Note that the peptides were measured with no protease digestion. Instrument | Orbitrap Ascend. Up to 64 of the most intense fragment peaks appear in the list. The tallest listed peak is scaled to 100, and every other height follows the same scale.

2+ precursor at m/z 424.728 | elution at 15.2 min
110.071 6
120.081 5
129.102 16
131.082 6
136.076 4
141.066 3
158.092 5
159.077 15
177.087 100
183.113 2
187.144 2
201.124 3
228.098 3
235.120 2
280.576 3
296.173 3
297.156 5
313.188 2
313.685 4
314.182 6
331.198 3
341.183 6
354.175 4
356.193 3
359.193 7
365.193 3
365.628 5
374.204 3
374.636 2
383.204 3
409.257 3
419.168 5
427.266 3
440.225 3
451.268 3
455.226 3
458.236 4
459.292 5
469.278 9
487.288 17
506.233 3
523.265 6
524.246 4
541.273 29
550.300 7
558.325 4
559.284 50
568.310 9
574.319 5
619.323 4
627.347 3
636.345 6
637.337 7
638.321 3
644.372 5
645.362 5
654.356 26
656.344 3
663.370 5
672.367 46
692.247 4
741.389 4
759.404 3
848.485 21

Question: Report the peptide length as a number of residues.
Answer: A total of 9 residues.

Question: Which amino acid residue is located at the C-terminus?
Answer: A = alanine.

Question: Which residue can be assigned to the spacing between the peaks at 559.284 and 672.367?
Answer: The match is leucine or isoleucine (L/I): gap 113.083, residue mass 113.084.

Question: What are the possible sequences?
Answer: NAKGSTISA (confidence 0.99)

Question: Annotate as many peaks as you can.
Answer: a2 at 158.092, y2-H2O at 159.077, y2 at 177.087, internal IS-H2O at 183.113, internal IS at 201.124, b3-H2O at 296.173, b3-NH3 at 297.156, b3 at 314.182, b4-NH3 at 354.175, y8-NH3++ at 359.193, internal KGST at 374.204, b5-H2O at 440.225, b5 at 458.236, b6-H2O at 541.273, b6 at 559.284, a7 at 644.372, y7-H2O at 645.362, b7-H2O at 654.356, y7 at 663.370, b7 at 672.367, b8-H2O at 741.389, b8 at 759.404

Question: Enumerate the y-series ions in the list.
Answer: y2 and y7.

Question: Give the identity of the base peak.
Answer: The signal at m/z 177.087 is annotated y2: the last 2 residues (SA), charge 1+.